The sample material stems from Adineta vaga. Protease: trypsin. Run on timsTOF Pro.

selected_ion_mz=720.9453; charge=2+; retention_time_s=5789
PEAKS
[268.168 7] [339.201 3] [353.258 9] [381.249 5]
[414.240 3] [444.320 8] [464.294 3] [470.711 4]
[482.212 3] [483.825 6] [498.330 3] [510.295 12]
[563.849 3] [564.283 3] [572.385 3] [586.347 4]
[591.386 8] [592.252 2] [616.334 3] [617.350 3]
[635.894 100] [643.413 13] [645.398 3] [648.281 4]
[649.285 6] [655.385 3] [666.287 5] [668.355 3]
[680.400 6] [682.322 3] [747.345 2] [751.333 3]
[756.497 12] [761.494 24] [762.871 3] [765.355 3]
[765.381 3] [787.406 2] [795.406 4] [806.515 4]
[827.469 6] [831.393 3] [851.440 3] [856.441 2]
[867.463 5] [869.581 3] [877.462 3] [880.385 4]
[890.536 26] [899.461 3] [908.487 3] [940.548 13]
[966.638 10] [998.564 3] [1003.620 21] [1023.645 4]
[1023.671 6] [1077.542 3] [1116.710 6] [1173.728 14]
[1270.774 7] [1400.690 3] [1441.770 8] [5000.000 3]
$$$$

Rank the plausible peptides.
AVPGLLEGLFLLAK
Posterior probability: 0.99

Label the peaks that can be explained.
  444.320 y4
  591.386 y5
  761.494 y7
  381.249 y7²⁺
  890.536 y8
  1003.620 y9
  1116.710 y10
  1173.728 y11
  1270.774 y12
  635.894 y12²⁺
  268.168 b3
  680.400 b7
  510.295 int(PGLLE)

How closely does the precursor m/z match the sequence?
Expected m/z 720.9449; deviation +0.6 ppm.